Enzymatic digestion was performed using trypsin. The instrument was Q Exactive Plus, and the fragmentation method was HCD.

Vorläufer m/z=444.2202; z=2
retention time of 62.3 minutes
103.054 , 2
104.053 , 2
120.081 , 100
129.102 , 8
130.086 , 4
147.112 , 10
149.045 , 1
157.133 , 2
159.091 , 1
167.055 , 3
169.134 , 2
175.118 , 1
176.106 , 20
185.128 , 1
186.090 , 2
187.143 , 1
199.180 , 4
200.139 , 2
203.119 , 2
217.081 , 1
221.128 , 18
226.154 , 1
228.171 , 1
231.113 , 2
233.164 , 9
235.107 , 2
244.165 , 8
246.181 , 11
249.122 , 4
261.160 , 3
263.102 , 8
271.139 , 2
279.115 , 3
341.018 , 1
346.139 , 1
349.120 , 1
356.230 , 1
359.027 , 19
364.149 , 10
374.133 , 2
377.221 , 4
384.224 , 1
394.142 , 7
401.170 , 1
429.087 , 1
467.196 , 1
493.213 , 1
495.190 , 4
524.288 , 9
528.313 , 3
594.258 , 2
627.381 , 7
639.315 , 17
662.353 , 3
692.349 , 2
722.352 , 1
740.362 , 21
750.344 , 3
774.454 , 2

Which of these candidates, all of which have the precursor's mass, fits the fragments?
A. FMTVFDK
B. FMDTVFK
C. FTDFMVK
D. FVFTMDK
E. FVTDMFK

FTDFMVK (C).

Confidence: 99%
Matched peaks: 104.053 imm M | 120.081 imm F | 129.102 y1-H2O | 130.086 y1-NH3 | 147.112 y1 | 217.081 internal TD | 221.128 a2 | 228.171 y2-H2O | 231.113 b2-H2O | 235.107 internal DF-CO | 246.181 y2 | 249.122 b2 | 263.102 internal DF | 279.115 internal FM | 346.139 b3-H2O | 364.149 b3 | 377.221 y3 | 394.142 internal DFM | 493.213 internal DFMV | 495.190 internal TDFM | 524.288 y4 | 639.315 y5 | 722.352 y6-H2O | 740.362 y6